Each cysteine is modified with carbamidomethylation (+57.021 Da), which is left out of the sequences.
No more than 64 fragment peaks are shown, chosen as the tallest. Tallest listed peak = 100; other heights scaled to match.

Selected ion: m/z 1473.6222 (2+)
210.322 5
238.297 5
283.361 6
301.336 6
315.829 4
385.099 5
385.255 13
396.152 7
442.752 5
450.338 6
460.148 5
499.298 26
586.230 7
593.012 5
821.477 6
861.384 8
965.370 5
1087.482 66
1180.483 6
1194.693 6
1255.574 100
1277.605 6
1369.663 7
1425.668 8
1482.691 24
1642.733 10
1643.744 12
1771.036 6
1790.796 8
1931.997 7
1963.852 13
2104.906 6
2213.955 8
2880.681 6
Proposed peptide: ADGCTVESYSSFCGGLPAPECSDNPLR
Probability: 90%
Close rivals: none
Modifications: only the fixed ones | Molecular formula: C121H184N34O46S3 | Monoisotopic mass: 2945.2266 Da | Mass error: +1.1 ppm | From protein: Alpha-aminoadipic semialdehyde synthase, mitochondrial (aass, A0A8C4F600) | Protein's organism: Dicentrarchus labrax | Residues the ladder does not order: A1-E7, S8-Y9, S10-F12, G15-L16, P17-A18, P19-E20, C21-D23, P25-R27
Peaks accounted for: y(3) at 385.255, y(4) at 499.298, y(7) at 861.384, y(9) at 1087.482, y(11) at 1255.574, y(13) at 1425.668, y(14) at 1482.691, y(15) at 1642.733, y(18) at 1963.852, y(20) at 2213.955, b(6)-H2O at 586.230, b(9)-H2O at 965.370, y(15) iso1 at 1643.744

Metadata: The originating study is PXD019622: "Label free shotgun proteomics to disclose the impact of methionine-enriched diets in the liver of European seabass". The sample was prepared from Dicentrarchus labrax. Experimental condition: material: liver; time: 85 days of feeding. Enzyme: trypsin. Data acquired on Q Exactive.